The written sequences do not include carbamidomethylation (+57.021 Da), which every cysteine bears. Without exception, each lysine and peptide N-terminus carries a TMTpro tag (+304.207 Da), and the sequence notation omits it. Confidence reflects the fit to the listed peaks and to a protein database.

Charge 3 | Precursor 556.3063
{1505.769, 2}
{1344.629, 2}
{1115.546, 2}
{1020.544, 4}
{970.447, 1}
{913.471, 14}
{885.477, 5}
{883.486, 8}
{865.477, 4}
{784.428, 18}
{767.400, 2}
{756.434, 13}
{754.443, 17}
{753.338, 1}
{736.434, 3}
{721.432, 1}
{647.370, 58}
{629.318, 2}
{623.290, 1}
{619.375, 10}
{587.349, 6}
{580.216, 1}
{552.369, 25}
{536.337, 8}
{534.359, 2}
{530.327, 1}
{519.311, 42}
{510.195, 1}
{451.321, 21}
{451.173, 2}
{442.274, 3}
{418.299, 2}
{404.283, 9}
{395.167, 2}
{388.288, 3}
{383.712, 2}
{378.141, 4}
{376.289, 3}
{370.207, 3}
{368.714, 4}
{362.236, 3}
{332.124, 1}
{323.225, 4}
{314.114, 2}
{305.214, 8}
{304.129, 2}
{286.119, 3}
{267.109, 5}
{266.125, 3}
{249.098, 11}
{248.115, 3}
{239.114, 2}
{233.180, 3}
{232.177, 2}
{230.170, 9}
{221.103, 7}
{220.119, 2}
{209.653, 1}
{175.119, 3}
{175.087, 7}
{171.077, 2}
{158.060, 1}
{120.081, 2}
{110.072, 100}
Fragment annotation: 110.072 -> imm H, 239.114 -> int. HE-CO, 249.098 -> int. HE-H2O, 266.125 -> int. QH, 267.109 -> int. HE, 286.119 -> int. W[Oxidation]T-H2O, 304.129 -> int. W[Oxidation]T, 305.214 -> intact tag, 314.114 -> int. EW[Oxidation]-H2O, 332.124 -> int. EW[Oxidation], 376.289 -> a1, 383.712 -> b4-H2O²⁺, 395.167 -> int. QHE, 404.283 -> b1, 451.321 -> y1, 510.195 -> int. DQHE, 519.311 -> b2, 534.359 -> y2-H2O, 552.369 -> y2, 619.375 -> a3, 647.370 -> b3, 736.434 -> y3-H2O, 754.443 -> y3, 756.434 -> a4, 767.400 -> b4-NH3, 784.428 -> b4, 865.477 -> y4-H2O, 883.486 -> y4, 885.477 -> a5, 913.471 -> b5, 1020.544 -> y5, 1115.546 -> b6
Ranked matches:
- VDQHEW[Oxidation]TK (0.90)
PTMs: oxidation on W6
Molecular formula: C62[13C]14H117N15[15N]4O22
Error: -0.1 ppm
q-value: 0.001
Taxon: Homo sapiens

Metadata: organism=Homo sapiens. The protein sample was treated with trypsin for digestion. Data were collected on Q Exactive HF-X. Fragments with a clear isotope pattern were recalculated as singly charged ions.